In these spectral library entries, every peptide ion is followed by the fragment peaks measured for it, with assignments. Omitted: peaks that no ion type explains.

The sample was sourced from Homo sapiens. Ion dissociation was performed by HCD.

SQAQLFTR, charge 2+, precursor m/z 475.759
120.082 5 immonium F
158.093 3 y1-17
175.120 17 y1
198.089 5 b2-18
199.073 8 b2-17
200.105 7 int(QA)
216.100 40 b2
221.130 1 int(FT-28)
249.125 2 int(FT)
259.142 5 a3
269.126 3 b3-18
270.110 3 b3-17
276.168 8 y2
287.137 9 b3
313.190 5 int(AQL)
406.210 6 y3-17
423.238 26 y3
519.298 2 y4-17
536.323 32 y4
646.372 5 y5-18
647.357 12 y5-17
664.382 23 y5
718.387 4 y6-17
735.420 100 y6
846.452 6 y7-17
Match confidence: 99%

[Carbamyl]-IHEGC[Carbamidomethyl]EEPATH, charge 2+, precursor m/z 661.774
239.113 14 y2-18
249.097 4 int(HE-18)
257.124 35 y2
267.108 16 int(HE)
270.144 4 int(PAT)
294.155 42 b2
328.161 4 y3
395.203 5 a3
407.205 5 y4-18
423.198 19 b3
425.213 58 y4
480.220 4 b4
536.242 6 y5-18
554.253 5 y5
574.724 13 y10-18^2+
583.729 100 y10^2+
653.260 25 parent-17^2+
683.300 4 y6
769.293 7 b6
843.331 7 y7
882.331 8 y8-18
898.334 29 b7
900.349 52 y8
1011.381 23 y9-18
1029.388 49 y9
1066.422 11 b9
1149.460 8 b10-18
1167.462 8 b10
Match confidence: 99%

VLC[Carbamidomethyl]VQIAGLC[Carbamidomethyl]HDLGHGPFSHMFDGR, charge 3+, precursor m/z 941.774
110.073 10 immonium H
232.142 100 y2
494.241 10 y4
547.252 13 y9^2+
575.763 36 y10^2+
625.277 13 y5
644.294 21 y11^2+
672.801 9 y12^2+
673.305 9 y12^2+ isotope
729.344 21 y13^2+
762.341 19 y6
786.859 9 y14^2+
828.413 33 b15-18^2+
849.373 16 y7
855.389 17 y15^2+
1093.499 32 y9
1150.521 39 y10
Match confidence: 90%